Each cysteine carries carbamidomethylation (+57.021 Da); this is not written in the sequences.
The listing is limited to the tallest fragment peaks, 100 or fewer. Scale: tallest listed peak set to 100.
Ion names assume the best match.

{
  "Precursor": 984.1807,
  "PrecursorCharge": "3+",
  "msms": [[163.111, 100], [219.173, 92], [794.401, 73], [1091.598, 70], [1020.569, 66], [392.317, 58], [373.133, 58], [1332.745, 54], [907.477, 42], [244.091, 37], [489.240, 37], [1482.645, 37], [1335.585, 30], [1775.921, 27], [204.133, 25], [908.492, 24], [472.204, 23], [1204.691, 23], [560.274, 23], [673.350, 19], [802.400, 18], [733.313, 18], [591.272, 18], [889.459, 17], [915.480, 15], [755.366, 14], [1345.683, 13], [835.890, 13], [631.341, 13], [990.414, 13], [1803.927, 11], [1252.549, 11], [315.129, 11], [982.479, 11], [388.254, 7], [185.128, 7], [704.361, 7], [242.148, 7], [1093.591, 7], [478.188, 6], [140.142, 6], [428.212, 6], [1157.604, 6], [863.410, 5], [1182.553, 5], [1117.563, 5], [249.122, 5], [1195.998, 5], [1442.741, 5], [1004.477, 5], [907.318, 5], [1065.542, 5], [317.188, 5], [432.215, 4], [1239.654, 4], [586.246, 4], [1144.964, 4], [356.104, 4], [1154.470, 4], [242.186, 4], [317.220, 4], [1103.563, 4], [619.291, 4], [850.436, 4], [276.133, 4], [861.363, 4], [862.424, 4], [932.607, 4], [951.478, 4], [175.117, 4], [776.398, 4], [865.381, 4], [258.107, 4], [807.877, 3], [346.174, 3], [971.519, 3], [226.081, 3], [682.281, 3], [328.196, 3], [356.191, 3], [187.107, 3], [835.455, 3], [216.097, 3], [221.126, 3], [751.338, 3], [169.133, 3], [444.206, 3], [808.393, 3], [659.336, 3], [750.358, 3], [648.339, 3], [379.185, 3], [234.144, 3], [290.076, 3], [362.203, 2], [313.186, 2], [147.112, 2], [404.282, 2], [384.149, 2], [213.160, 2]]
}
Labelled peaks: y1 +R at 175.117, y3 +AA at 317.188, y4 +N(+0.98) at 432.215, y5 +G at 489.240, y6 +A at 560.274, y7 +L at 673.350, y8 +E at 802.400, y9 +L at 915.480, y11 +EI at 1157.604, b5 at 356.191, b9 at 862.424, b11 +AA at 1004.477, b12 +V at 1103.563, b14 +LE at 1345.683, y5-NH3 at 472.204, y15-H2O 2+ at 794.401, b18-H2O at 1775.921, a5 at 328.196
Plausible peptides:
#1 VGAGAPVYM(+15.99)AAVLEYLTAEILELAGN(+0.98)AAR (65%)
#2 VGAGAP(+15.99)VYMAAVLEYLTAEILELAGN(+0.98)AAR (20%)
Precursor neutral mass: 2949.520 Da

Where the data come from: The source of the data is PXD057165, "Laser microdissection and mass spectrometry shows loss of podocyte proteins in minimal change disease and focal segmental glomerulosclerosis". The analysed material came from Homo sapiens. FFPE kidney sections on PEN slides, deparaffinized; glomeruli laser-microdissected; proteins extracted by heating at 98°C in Tris/zwittergent, reduced with TCEP, alkylated with iodoacetamide, digested with trypsin/LysC; label-free LC-MS/MS on Q Exactive. Conditions of this sample: material: kidney glomeruli (laser-microdissected, FFPE biopsy); clinical group: primary focal segmental glomerulosclerosis. The peptides result from digestion with trypsin. Mass spectrometer used: Q Exactive.